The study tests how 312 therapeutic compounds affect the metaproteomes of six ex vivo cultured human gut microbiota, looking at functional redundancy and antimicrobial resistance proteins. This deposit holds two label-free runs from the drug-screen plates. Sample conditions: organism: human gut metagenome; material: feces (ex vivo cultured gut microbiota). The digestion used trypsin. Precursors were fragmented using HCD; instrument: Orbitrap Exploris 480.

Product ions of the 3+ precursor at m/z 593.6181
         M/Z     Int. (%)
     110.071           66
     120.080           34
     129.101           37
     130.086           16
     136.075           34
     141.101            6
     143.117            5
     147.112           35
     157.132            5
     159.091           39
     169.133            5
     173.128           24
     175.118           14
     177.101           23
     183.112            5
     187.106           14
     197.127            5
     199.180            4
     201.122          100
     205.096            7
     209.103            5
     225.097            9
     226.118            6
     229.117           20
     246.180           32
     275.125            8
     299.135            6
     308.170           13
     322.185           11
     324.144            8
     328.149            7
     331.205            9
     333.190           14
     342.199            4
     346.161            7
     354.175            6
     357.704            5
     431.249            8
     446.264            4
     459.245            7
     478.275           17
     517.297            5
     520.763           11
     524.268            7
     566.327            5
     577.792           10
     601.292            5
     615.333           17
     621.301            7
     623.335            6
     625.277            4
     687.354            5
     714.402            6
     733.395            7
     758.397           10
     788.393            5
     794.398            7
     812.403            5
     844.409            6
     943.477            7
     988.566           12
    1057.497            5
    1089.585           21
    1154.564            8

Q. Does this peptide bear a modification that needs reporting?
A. No, none to report.

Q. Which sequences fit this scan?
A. DVWHSPNNDVHFGVR [almost certain, 99%]

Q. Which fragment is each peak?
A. immonium H (110.071); immonium F (120.080); immonium W (159.091); y1 (175.118); a2 (187.106); SPN internal (299.135); y5++ (308.170); y3 (331.205); y6++ (357.704); y4 (478.275); y5 (615.333); y11++ (621.301); y6 (714.402); y7-NH3 (812.403); y8 (943.477); y10 (1154.564)
Probably mixed in: DILAHHPGAQIVYDVK, 3+, precursor 592.65. Ions: y1 (147.112); b2 (229.117); y2 (246.180); b3 (342.199); y4 (524.268); y5 (623.335); b6 (687.354); y10 (1089.585)